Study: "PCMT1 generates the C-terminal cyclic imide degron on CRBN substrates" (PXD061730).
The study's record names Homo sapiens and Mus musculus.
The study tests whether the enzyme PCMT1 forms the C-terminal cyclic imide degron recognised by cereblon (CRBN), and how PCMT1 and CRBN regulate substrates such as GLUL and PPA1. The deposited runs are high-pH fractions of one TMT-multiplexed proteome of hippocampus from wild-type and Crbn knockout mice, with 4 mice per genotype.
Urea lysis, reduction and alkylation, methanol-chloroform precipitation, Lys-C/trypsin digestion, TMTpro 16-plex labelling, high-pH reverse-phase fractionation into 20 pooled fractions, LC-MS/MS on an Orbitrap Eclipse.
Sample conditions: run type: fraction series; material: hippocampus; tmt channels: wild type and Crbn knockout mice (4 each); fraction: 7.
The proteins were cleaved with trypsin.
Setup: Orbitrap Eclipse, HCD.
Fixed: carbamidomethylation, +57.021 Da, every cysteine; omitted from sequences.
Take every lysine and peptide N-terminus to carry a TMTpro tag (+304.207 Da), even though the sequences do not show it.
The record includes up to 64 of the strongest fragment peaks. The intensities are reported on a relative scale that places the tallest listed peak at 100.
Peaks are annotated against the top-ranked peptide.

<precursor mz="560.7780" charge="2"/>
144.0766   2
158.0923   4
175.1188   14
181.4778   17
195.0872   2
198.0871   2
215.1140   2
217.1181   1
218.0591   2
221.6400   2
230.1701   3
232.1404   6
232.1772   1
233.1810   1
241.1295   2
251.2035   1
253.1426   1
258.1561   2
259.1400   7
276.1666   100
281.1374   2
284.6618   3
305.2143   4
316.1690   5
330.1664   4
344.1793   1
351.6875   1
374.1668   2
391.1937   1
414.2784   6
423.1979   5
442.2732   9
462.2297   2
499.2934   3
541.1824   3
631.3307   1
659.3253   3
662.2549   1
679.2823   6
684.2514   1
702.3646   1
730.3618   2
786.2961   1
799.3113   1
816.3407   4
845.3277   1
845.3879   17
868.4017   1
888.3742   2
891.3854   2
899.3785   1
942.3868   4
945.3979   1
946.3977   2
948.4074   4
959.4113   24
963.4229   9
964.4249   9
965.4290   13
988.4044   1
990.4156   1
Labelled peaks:
ion	m/z
y1+ +R	175.12
y2+ +T	276.17
y3+ +D	391.19
y4+ +A	462.23
y6+ +GC	679.28
b1+ +H	442.27
b2+ +G	499.29
b3+ +C	659.33
b4+ +A	730.36
b5+ +D	845.39
b5++	423.20
y1-NH3+	158.09
y2-H2O+	258.16
y2-NH3+	259.14
y3-NH3+	374.17
y6-NH3+	662.25
a1+	414.28
a3+	631.33
a4+	702.36
int GC	218.06
whole tag	305.21
Sequence: HGCADTR, probability 99%
Modified residues: only the fixed ones
Elemental formula: C38[13C]7H74N14[15N]2O15S
Monoisotopic mass: 1119.5416 Da
Precursor error: -0.1 ppm
Explained intensity: 56%
Bond coverage: 6 of 6
Observed mass: 1119.541 Da